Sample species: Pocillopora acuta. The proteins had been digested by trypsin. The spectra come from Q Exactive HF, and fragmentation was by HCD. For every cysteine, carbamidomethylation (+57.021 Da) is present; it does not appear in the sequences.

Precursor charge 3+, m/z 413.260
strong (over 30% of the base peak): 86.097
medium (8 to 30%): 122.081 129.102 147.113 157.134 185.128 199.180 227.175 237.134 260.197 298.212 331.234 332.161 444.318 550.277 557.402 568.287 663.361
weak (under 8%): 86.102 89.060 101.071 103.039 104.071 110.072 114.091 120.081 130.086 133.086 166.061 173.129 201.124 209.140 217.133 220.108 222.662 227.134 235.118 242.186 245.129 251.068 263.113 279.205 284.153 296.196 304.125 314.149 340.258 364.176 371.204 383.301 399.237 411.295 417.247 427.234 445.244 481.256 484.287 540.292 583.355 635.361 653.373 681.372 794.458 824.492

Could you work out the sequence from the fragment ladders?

The precursor is at m/z 413.260, its charge is 3+, and its neutral mass is 1236.758 Da.

y series, read from the C-terminus, beginning at water plus a proton (19.018):
y1 147.113: +128.095 = K
y2 260.197: +113.084 = L/I
y3 331.234: +71.037 = A
y4 444.318: +113.084 = L/I
y5 557.402: +113.084 = L/I
Mass difference, last y ion to MH+: 680.36 = a gap that this step does not resolve

b-ion ladder, read starting at the N-terminus, from a single proton (1.007):
b2 237.134: +236.127 = a gap consistent with H + V
b4 481.256: +244.122 = a gap consistent with F + P, or L/I + M
b5 568.287: +87.031 = S
b6 681.372: +113.085 = L/I
b7 794.458: +113.086 = L/I

From these steps alone: {236.127}{244.122}SLLLALK. L = Leu or Ile.

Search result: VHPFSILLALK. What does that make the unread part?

- VH: calculated 236.127, observed 236.127
- PF: calculated 244.121, observed 244.122
Peptide mass: 1236.759 Da (calculated).

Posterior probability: 0.99
Fragment assignments: 147.11 (y1), 260.20 (y2), 331.23 (y3), 444.32 (y4), 222.66 (y4²⁺), 557.40 (y5), 279.21 (y5²⁺), 237.13 (b2), 481.26 (b4), 568.29 (b5), 681.37 (b6), 794.46 (b7), 129.10 (y1-H2O), 130.09 (y1-NH3), 242.19 (y2-H2O), 550.28 (b5-H2O), 663.36 (b6-H2O), 209.14 (a2), 540.29 (a5), 653.37 (a6), 157.13 (int(LA-CO)), 173.13 (int(SI-CO)), 185.13 (int(LA)), 199.18 (int(IL-CO)), 201.12 (int(SI)), 217.13 (int(PF-CO)), 227.18 (int(IL)), 235.12 (int(HP)), 245.13 (int(PF)), 298.21 (int(LLA)), 314.15 (int(PFS-H2O)), 332.16 (int(PFS)), 340.26 (int(ILL)), 411.30 (int(ILLA)), 445.24 (int(PFSI)), 86.10 (imm(L/I)), 110.07 (imm(H)), 120.08 (imm(F))